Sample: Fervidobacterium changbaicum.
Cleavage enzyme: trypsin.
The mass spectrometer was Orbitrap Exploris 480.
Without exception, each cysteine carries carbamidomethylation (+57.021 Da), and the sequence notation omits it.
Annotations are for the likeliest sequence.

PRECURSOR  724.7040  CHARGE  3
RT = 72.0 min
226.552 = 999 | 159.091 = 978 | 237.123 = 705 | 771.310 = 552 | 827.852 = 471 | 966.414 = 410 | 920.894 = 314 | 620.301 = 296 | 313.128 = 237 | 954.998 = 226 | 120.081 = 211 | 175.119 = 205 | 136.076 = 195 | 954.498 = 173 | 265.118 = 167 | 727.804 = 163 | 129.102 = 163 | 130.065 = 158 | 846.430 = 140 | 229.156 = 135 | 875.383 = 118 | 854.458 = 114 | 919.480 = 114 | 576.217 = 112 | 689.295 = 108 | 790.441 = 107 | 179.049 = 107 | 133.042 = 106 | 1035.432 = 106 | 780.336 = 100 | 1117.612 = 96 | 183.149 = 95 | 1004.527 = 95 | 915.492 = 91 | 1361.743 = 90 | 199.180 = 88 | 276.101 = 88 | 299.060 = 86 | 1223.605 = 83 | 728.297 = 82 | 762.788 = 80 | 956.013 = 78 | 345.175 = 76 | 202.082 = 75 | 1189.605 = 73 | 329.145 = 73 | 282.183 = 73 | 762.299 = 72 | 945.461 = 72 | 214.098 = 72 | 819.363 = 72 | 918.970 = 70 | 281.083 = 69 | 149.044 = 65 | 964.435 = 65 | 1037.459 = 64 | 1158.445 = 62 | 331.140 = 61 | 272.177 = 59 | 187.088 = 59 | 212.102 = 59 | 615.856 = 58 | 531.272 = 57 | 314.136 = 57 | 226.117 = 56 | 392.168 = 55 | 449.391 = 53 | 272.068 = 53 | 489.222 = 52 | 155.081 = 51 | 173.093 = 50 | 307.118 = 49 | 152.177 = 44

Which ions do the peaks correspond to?
* 175.119 = y_1
* 1004.527 = y_8
* 1117.612 = y_9
* 615.856 = y_10++
* 1361.743 = y_11
* 854.458 = y_14++
* 954.498 = y_16++
* 265.118 = b_2
* 237.123 = a_2
* 329.145 = int AEQ
* 345.175 = int DKT
* 120.081 = imm F
* 136.076 = imm Y
* 954.998 = y_16++ isotope

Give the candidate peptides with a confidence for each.
TYAEQAFMILDKDKTEIR (confidence 0.99)

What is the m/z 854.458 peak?
That's y_14++ at m/z 854.458, in other words the last 14 residues (QAFMILDKDKTEIR), charge 2+.

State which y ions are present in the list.
y1, y8, y9, y10, y11, y14 and y16.

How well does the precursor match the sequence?
theoretical_mz=724.7050; error=-1.4 ppm.